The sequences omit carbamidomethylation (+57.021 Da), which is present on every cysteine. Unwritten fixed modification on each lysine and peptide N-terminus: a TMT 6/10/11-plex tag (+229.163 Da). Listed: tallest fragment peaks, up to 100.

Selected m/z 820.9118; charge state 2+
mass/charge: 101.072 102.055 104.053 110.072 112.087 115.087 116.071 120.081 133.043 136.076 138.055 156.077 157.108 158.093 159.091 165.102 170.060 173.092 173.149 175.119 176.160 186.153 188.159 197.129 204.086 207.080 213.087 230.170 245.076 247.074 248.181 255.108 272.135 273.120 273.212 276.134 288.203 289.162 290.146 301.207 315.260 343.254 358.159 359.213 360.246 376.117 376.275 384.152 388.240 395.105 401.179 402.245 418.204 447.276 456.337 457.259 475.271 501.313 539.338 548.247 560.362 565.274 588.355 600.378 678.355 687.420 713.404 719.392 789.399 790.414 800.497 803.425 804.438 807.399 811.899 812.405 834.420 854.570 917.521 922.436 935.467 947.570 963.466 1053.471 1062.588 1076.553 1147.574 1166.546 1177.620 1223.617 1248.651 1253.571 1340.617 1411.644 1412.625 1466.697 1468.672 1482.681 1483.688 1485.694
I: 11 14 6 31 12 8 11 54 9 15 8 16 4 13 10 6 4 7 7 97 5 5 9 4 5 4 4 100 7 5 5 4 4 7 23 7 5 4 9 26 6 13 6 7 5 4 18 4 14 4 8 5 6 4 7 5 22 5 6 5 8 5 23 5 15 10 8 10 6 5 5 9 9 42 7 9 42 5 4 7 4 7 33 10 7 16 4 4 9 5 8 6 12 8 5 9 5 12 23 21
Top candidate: ASSIMDELFQDR
Chance of being right: 99%
Calculated monoisotopic mass: 1639.8079 Da | Precursor mass error: +0.7 ppm | Intensity explained: 64% | Bonds covered: 11 of 11 | Source protein: Clusterin (CLU, P25473) | Position in protein: 183-194 | Protein's organism: Canis lupus
Peak assignments:
y1	175.119
y2	290.146
y3	418.204
y4	565.274
y5	678.355
y6	807.399
y7	922.436
y8	1053.471
y9	1166.546
y10	1253.571
y11	1340.617
b1	301.207
b2	388.240
b3	475.271
b4	588.355
b5	719.392
b6	834.420
b7	963.466
b8	1076.553
b9	1223.617
b11	1466.697
y1-H2O	157.108
y1-NH3	158.093
y2-H2O	272.135
y2-NH3	273.120
y3-NH3	401.179
y4-NH3	548.247
y6-H2O	789.399
b3-H2O	457.259
a1	273.212
a2	360.246
a3	447.276
a4	560.362
a7	935.467
precursor-H2O²⁺	811.899
precursor-NH3²⁺	812.405
int. DE	245.076
int. MD	247.074
int. FQ	276.134
int. DEL	358.159
int. MDE	376.117
imm Q	101.072
imm E	102.055
imm M	104.053
imm R-NH3	112.087
imm F	120.081
whole tag	230.170

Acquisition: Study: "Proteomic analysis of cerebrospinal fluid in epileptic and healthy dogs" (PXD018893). Derived from Canis lupus familiaris. CSF proteins (35 µg) reduced, alkylated, acetone-precipitated, trypsin-digested, TMT sixplex labelled with pooled internal standard; nanoLC on 50 cm PepMap C18, 120 min gradient, Q Exactive Plus positive mode DDA Top8 with HCD. Experimental condition: material: cerebrospinal fluid. The sample was digested using trypsin. Which instrument? Q Exactive Plus.